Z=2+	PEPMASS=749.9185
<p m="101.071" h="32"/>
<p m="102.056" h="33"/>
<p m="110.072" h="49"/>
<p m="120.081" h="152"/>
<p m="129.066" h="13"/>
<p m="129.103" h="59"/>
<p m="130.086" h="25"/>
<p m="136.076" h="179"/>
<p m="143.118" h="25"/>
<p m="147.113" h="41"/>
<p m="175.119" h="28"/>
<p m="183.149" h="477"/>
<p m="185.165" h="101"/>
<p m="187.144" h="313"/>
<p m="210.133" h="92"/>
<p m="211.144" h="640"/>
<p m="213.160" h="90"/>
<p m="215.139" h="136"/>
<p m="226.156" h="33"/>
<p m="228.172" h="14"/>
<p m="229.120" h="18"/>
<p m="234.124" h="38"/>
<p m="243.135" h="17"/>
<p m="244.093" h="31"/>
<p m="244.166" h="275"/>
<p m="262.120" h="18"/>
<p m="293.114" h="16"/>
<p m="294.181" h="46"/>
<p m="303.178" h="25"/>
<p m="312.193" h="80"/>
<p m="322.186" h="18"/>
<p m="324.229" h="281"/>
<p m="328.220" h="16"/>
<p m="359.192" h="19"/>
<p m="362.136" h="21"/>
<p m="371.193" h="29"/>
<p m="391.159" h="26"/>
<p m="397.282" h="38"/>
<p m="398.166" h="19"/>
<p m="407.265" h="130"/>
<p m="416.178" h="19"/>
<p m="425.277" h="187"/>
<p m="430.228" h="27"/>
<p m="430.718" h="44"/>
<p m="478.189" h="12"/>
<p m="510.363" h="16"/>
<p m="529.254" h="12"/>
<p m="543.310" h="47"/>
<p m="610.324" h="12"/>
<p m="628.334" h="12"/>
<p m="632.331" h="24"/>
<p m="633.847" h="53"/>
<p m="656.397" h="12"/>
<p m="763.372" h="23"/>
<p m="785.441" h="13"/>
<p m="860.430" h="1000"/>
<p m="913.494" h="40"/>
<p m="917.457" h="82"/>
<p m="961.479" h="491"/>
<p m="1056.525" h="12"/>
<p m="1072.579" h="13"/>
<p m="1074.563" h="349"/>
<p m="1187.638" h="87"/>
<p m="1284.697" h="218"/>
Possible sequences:
  TLPLLTPMSE[+14.0157]VAGR - 0.85
Molecular formula: C66H115N17O20S; Calculated monoisotopic mass: 1497.8225 Da; Precursor error: -0.0 ppm; Share of listed intensity explained: 74%; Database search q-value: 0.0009; Taxon: Bacillus subtilis; Neutral mass: 1497.822 Da
Fragment annotation: y8 = 860.430; internal-LP = 211.144; y9 = 961.479; internal-LP-CO = 183.149; y10 = 1074.563; a2 = 187.144; internal-LPL = 324.229; y12 = 1284.697; b4 = 425.277; b2 = 215.139; b4-H2O = 407.265; y11 = 1187.638; b3 = 312.193; y12-H2O²⁺ = 633.847; b3-H2O = 294.181; y8²⁺ = 430.718; a4 = 397.282; internal-AG-CO = 101.071; internal-E[+14.0157]VAG = 371.193; y1 = 175.119; y3 = 303.178; y6 = 632.331; y7 = 763.372; internal-MSE[+14.0157] = 362.136; internal-E[+14.0157]V = 243.135; internal-AG = 129.066

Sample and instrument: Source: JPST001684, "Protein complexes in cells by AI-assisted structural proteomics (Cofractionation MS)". Sample: Bacillus subtilis subsp. subtilis str. 168. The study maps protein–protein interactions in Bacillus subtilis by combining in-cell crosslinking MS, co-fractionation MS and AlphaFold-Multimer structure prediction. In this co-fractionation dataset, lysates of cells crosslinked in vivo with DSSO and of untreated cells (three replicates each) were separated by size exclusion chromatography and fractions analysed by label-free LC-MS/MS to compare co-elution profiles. Experimental condition: strain: 168. Digest: trypsin. Spectrometer: Q Exactive.